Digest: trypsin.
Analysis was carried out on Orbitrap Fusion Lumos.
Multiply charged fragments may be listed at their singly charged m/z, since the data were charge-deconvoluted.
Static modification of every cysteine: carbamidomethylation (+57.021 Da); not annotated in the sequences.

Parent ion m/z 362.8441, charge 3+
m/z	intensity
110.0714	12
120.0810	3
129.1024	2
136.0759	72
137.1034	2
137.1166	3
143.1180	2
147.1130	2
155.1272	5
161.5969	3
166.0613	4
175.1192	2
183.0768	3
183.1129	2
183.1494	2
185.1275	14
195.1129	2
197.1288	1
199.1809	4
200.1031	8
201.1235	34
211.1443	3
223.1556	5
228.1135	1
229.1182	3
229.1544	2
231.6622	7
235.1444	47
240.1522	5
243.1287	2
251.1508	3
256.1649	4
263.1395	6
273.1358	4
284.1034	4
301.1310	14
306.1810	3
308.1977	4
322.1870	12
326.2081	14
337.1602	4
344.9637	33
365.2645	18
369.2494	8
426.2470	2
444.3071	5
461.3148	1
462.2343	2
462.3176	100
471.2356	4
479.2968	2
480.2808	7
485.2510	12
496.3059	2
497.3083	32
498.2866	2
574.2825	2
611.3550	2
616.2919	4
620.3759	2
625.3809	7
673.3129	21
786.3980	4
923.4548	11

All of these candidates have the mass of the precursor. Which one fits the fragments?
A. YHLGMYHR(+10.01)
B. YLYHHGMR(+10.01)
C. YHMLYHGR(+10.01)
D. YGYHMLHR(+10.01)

A, i.e. YHLGMYHR(+10.01). b and y ions that find a matching peak: 13 for A, 3 for B, 6 for C and 5 for D.

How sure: 99%
Marked peaks: 185.1275 y1 | 322.1870 y2 | 161.5969 y2^2+ | 485.2510 y3 | 243.1287 y3^2+ | 616.2919 y4 | 673.3129 y5 | 337.1602 y5^2+ | 786.3980 y6 | 923.4548 y7 | 462.2343 y7^2+ | 301.1310 b2 | 471.2356 b4 | 273.1358 a2 | 110.0714 imm H | 136.0759 imm Y